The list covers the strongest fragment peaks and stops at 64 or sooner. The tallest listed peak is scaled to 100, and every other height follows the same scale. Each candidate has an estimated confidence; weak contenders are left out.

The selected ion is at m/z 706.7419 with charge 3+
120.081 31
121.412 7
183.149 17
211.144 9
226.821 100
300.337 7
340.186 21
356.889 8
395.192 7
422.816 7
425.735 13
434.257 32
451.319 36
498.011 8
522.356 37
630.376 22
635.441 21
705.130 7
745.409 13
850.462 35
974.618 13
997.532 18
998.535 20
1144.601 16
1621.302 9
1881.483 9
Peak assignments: {"immonium F": 120.081, "internal PL-28": 183.149, "internal PL": 211.144, "internal PLE": 340.186, "b(1)": 434.257, "y(1)": 451.319, "y(2)": 522.356, "b(3)": 630.376, "y(3)": 635.441, "b(5)": 850.462, "y(6)": 974.618, "b(6)": 997.532, "b(6) M+1": 998.535, "b(7)": 1144.601}
Likeliest peptide: (tmtpro)-EPVYGFFPLEIAK(tmtpro), probability 0.99
PTMs: a TMTpro tag on the N-terminus and a TMTpro tag on K13 | Formula: C91[13C]14H158N16[15N]4O25 | Calculated monoisotopic mass: 2117.2058 Da | Precursor mass error: -0.9 ppm | Intensity explained: 63% | Backbone bonds with an ion: 8 of 12 | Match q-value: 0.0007 | Source protein: Uncharacterized protein (Bd1978, Q6MLM9) | Location: 65-77 | Species: Bdellovibrio bacteriovorus | Neutral mass: 2117.204 Da

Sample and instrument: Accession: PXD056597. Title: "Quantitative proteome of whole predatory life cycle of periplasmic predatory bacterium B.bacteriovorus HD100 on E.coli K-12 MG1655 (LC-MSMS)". The sample was prepared from Bdellovibrio bacteriovorus HD100. Protease used: trypsin. Which instrument? Orbitrap Fusion Lumos.